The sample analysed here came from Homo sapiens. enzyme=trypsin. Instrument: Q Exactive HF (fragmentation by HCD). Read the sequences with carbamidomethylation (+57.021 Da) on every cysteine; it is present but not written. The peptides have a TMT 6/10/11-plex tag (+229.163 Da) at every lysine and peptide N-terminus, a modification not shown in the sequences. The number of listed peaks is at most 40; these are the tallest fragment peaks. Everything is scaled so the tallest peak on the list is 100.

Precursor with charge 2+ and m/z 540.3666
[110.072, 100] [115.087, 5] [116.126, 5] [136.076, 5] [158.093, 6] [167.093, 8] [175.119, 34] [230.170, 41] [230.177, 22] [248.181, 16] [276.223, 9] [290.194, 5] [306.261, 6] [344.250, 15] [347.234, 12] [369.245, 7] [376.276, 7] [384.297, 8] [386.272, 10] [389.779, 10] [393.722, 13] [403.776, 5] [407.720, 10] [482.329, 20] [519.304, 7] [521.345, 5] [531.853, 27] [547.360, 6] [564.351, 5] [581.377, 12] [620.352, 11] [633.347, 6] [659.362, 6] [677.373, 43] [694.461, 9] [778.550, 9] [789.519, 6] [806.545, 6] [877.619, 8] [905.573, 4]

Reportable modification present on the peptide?
Modifications to report: none.

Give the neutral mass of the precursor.
With 1.00728 as the proton mass, (m/z − 1.00728) × 2 = 1078.719 Da.

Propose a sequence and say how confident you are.
RLPPIVR
Confidence: 90%
Runners-up: RIPPLVR [5%]

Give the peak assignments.
- y1 +R, 175.119
- y5, 581.377
- y6 +L, 694.461
- b1 +R, 386.272
- b4²⁺ +LPP, 347.234
- b5 +I, 806.545
- b5²⁺, 403.776
- y1-NH3, 158.093
- y5-NH3, 564.351
- b2-NH3, 482.329
- b5-NH3, 789.519
- a5, 778.550
- precursor-NH3²⁺, 531.853
- cleaved tag, 230.170

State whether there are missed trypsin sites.
The peptide has 1, after R1.

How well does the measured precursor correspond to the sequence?
A theoretical m/z of 540.3662 puts the error at +0.8 ppm.

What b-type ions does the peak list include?
b1, b4 and b5.

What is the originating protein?
Spermine synthase (SMS, P52788), residues 110 to 116; the same sequence is also encoded elsewhere (other genes: 1).